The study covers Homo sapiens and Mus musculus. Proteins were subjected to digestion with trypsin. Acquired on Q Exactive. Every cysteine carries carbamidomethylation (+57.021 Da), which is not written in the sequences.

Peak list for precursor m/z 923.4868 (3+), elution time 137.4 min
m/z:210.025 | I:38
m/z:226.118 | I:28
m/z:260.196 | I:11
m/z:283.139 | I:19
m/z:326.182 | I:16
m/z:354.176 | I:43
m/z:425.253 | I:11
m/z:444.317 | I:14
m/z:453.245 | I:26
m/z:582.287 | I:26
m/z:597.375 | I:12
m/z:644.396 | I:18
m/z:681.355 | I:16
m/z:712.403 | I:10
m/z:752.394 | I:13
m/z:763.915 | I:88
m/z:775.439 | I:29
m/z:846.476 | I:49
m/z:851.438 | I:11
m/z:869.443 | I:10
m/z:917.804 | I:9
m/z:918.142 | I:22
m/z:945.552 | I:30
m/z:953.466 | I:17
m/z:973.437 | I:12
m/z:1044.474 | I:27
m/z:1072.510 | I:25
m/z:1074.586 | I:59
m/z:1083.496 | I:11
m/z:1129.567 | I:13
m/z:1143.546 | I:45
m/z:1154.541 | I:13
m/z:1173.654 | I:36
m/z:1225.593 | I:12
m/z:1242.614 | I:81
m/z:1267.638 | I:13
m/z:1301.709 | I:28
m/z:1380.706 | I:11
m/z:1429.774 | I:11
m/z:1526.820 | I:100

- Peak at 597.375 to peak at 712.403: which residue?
  A gap of 115.028 fits aspartate (D), residue mass 115.027.

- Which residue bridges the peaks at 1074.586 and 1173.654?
  Here the gap is 99.068, a match for valine (V) with its residue mass of 99.068.

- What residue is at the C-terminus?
  Lysine (K)

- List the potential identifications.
  AVKNAIDDGCVVPGAGAVEVAMAEALIK
Probability correct: 99%
Next best: none close

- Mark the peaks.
  1526.82 y16
763.92 y16(2+)
1242.61 b12
1074.59 y10
846.48 y8
1143.55 b11
354.18 int(PGAGA)
1173.65 y11
945.55 y9
775.44 y7
1301.71 y13
226.12 int(PGA)
1044.47 b10
453.25 int(PGAGAV)
918.14 precursor-NH3(3+) 13C
283.14 int(PGAG)
644.40 y6
953.47 b20-NH3(2+)
444.32 y4
1154.54 b24-NH3(2+)
597.38 b6
1225.59 b12-NH3
1429.77 y15
260.20 y2
712.40 b7
917.80 precursor-NH3(3+)

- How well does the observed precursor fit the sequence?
  Theory gives m/z 923.4822; the error is then +5.0 ppm.

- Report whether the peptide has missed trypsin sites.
  1 altogether: after K3.

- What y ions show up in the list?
  y2, y4, y6, y7, y8, y9, y10, y11, y13, y15 and y16.